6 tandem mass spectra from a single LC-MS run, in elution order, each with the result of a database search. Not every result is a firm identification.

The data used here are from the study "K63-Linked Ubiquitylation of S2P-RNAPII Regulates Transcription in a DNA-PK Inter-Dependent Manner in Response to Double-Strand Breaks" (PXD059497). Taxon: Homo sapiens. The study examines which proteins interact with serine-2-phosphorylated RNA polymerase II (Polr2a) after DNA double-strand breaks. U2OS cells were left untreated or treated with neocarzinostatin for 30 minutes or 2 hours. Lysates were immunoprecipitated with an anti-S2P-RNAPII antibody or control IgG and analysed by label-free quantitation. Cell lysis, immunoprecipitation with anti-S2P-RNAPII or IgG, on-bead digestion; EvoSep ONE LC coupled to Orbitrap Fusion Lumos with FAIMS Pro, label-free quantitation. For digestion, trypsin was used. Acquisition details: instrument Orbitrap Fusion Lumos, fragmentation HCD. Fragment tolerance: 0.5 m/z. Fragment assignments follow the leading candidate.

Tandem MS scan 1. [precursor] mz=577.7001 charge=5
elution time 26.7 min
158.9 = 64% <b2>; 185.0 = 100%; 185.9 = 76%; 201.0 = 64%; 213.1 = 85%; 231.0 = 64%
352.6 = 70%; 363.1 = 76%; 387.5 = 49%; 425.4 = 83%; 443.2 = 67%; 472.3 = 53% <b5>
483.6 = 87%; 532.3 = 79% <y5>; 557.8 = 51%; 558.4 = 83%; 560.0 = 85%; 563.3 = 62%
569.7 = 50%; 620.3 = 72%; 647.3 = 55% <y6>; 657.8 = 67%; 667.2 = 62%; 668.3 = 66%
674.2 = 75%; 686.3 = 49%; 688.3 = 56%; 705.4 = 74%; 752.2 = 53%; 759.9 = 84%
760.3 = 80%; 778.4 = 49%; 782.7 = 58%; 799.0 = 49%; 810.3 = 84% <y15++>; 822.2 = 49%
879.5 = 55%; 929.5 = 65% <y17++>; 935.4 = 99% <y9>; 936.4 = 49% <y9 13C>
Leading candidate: SAPDTELVNVTHLNTEVKNSSDTGKVK at M+1
Estimated confidence: uncertain, 55%

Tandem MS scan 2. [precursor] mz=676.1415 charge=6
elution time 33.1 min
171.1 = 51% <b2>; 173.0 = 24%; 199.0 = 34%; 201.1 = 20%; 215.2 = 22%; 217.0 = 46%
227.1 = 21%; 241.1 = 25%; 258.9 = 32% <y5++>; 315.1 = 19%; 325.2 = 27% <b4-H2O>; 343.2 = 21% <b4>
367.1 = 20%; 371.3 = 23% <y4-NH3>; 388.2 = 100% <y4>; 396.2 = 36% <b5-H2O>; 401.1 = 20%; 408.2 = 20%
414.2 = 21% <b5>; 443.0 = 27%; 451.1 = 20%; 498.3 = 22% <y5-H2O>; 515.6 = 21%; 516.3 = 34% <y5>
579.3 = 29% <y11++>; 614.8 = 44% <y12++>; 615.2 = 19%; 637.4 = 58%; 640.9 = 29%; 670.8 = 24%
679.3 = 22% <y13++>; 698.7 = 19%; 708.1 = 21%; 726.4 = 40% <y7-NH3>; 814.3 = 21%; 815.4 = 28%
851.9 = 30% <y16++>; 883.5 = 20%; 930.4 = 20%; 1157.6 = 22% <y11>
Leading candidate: AVATAAQAQTGPEEDSGSSEEESDSEEEAETLAQVKPSGK at M+2
Estimated confidence: probable, 90%
Calculated monoisotopic mass: 4048.7993 Da

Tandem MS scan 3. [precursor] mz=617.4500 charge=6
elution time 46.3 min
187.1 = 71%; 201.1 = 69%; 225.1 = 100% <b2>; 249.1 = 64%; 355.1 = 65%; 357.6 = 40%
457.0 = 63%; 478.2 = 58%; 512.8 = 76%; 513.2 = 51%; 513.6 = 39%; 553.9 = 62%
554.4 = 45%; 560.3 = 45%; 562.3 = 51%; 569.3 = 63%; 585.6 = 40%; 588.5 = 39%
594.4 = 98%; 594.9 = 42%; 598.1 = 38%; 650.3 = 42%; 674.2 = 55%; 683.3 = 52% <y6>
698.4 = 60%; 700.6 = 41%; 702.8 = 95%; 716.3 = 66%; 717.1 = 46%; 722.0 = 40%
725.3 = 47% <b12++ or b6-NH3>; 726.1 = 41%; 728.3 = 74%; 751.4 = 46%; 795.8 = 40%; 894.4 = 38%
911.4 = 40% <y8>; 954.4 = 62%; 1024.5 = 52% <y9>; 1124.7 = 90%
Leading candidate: SHNKQFDNYGEEFTMHDTIGC(cam)YLDIDKGHVK at M+1
Estimated confidence: probable, 90%
Calculated monoisotopic mass: 3697.6566 Da

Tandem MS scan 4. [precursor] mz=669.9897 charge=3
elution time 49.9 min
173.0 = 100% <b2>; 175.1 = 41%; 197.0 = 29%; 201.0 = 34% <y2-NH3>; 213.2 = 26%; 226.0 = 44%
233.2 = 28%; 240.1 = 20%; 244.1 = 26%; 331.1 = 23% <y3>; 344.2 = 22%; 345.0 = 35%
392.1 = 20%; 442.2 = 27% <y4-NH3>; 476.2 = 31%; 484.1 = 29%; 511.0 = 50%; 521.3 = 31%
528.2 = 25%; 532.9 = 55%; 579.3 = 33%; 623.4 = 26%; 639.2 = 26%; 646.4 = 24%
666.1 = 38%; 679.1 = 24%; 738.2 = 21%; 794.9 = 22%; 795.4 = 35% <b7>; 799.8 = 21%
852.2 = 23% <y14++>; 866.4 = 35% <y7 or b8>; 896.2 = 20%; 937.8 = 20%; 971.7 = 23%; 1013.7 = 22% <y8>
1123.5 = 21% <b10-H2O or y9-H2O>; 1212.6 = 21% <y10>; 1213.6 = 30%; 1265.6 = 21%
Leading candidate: TAMTDKFAQFDEYQLAK at M+1
Estimated confidence: probable, 90%
Calculated monoisotopic mass: 2005.9455 Da

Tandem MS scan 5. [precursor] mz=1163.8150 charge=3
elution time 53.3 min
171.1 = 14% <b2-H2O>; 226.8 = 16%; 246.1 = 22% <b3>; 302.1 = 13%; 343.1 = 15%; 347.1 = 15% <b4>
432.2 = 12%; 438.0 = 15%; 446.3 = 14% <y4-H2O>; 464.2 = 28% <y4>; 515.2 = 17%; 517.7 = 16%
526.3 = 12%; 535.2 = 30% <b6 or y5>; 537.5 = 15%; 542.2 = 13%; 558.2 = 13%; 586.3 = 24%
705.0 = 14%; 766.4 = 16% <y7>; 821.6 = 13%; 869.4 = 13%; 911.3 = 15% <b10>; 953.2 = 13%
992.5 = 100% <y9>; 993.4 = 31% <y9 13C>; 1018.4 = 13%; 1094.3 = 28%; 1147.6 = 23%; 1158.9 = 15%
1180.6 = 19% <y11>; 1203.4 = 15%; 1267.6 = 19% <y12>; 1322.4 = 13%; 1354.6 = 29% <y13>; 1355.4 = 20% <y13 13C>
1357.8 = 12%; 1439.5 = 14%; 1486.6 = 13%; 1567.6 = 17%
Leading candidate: TSGTTSSSSDSSAESDDQC(cam)LMSSSTPEC(cam)AAGFLK at M+1
Estimated confidence: probable, 90%
Calculated monoisotopic mass: 3487.4185 Da

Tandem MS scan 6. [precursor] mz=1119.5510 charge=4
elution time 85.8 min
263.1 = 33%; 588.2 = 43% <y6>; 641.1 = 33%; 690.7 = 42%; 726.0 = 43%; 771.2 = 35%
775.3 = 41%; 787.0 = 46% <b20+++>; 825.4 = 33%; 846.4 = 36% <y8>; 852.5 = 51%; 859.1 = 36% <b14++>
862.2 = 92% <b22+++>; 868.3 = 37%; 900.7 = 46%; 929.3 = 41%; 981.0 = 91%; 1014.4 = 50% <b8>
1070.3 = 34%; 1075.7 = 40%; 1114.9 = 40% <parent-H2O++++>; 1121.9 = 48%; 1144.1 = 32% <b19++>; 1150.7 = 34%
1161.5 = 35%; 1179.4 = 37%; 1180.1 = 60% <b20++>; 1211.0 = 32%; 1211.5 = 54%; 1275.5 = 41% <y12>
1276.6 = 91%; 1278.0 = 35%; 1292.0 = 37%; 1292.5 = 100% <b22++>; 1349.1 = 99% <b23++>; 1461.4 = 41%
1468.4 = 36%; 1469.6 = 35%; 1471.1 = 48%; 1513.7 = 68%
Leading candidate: RPELEEIFHQ(deam)YSGEDRVLSAPELLEFLEDQGEEGATLAR at M+1
Estimated confidence: uncertain, 40%
Other possibilities: RPELEEIFHQYSGEDRVLSAPELLEFLEDQGEEGATLAR at M+2 - uncertain, 40%